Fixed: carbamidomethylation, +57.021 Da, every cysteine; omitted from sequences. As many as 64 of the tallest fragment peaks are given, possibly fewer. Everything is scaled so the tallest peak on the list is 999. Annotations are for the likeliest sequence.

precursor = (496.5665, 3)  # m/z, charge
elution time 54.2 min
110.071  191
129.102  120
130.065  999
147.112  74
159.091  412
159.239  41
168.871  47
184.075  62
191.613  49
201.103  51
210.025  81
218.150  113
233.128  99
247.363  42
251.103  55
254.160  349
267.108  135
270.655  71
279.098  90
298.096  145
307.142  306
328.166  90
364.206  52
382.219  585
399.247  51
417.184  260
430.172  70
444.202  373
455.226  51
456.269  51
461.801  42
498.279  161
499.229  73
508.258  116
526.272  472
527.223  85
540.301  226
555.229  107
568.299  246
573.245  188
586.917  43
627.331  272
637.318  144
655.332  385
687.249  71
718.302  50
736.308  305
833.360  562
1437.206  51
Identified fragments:
147.112  y1 +K
307.142  y2 +C
444.202  y3 +H
573.245  y4 +E
736.308  y5 +Y
833.360  y6 +P
417.184  y6^2
254.160  b2 +RP
382.219  b3 +Q
191.613  b3^2
568.299  b4 +W
655.332  b5 +S
328.166  b5^2
129.102  y1-18
555.229  y4-18
718.302  y5-18
364.206  b3-18
637.318  b5-18
540.301  a4
267.108  internal-EH
298.096  internal-HC
430.172  internal-YEH
499.229  internal-PQWS
527.223  internal-PYEH
110.071  imm. H
159.091  imm. W
Candidate sequences:
1) RPQWSPYEHCK (99%)
PTMs: only the fixed ones
Intensity explained: 64%
Bond coverage: 9 of 10
Observed mass: 1486.678 Da

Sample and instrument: The study's record names Leishmania tarentolae and Trypanosoma cruzi cruzi. Digested with trypsin. Instrument | Q Exactive.